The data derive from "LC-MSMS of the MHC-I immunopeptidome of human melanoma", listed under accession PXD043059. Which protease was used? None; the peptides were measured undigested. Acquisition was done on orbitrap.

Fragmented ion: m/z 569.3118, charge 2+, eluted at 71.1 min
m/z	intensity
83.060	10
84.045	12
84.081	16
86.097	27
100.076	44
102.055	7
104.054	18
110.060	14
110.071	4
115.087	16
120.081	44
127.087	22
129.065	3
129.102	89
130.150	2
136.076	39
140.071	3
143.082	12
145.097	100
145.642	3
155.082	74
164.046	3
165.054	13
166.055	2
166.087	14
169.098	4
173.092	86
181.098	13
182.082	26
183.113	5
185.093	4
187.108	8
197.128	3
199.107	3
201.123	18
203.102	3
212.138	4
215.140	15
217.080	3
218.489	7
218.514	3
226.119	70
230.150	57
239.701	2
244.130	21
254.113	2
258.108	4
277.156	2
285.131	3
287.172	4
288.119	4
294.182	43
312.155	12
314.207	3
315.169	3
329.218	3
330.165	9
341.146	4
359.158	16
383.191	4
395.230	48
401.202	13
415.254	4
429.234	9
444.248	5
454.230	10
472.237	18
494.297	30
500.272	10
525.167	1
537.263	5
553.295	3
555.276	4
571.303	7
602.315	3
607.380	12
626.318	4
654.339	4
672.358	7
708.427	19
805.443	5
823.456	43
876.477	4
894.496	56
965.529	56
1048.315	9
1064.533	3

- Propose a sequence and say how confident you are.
  ATAADTLVTKF, 99%

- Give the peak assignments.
  166.087 (y1), 294.182 (y2), 395.230 (y3), 494.297 (y4), 607.380 (y5), 708.427 (y6), 823.456 (y7), 894.496 (y8), 965.529 (y9), 173.092 (b2), 244.130 (b3), 315.169 (b4), 277.156 (y2-NH3), 805.443 (y7-H2O), 876.477 (y8-H2O), 155.082 (b2-H2O), 226.119 (b3-H2O), 626.318 (b7-H2O), 145.097 (a2), 287.172 (a4), 115.087 (int. AA-CO), 143.082 (int. AA), 183.113 (int. VT-H2O), 197.128 (int. TL-H2O), 201.123 (int. VT), 212.138 (int. TK-H2O), 215.140 (int. TL), 217.080 (int. DT), 230.150 (int. TK), 258.108 (int. AAD), 288.119 (int. ADT), 312.155 (int. DTL-H2O), 314.207 (int. TLV), 329.218 (int. VTK), 330.165 (int. DTL), 359.158 (int. TAAD), 401.202 (int. ADTL), 415.254 (int. TLVT), 429.234 (int. DTLV), 84.081 (K-NH3 immonium), 86.097 (L/I immonium), 120.081 (F immonium)